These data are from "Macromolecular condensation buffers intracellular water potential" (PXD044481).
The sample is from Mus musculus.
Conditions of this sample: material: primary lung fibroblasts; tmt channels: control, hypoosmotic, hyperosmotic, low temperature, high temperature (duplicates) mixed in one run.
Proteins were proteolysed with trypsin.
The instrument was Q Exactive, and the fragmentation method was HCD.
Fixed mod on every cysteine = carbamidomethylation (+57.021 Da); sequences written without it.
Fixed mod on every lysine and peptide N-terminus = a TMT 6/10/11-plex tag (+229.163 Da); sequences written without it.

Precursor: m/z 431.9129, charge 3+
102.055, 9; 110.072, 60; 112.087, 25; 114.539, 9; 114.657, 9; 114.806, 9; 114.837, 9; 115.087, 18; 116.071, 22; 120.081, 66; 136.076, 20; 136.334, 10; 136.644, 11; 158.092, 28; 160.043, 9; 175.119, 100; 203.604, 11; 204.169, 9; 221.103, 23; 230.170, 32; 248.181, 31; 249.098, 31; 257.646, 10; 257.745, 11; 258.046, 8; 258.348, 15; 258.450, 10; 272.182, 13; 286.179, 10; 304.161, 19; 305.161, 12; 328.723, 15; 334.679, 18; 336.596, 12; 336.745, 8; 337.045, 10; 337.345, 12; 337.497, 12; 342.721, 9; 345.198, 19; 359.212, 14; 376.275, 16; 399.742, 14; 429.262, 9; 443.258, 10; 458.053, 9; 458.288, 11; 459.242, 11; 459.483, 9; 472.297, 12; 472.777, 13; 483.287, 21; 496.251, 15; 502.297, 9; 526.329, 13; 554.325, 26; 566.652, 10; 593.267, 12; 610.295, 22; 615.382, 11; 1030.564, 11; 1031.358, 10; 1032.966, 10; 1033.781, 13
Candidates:
1. RGGALNSSFR (near certain, 99%)
Calculated monoisotopic mass: 1292.7152 Da; Precursor error: +1.3 ppm; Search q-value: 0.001; Organism: Mus musculus; Neutral mass: 1292.717 Da
Fragment matches:
112.087: Imm-R-NH3
120.081: Imm-F
158.092: y1-NH3
175.119: y1
230.170: tag ion
286.179: b4 2+
305.161: y2-NH3
342.721: b5 2+
399.742: b6 2+
443.258: b7 2+
483.287: b3-NH3
496.251: y4
554.325: b4-NH3
593.267: y5-NH3
610.295: y5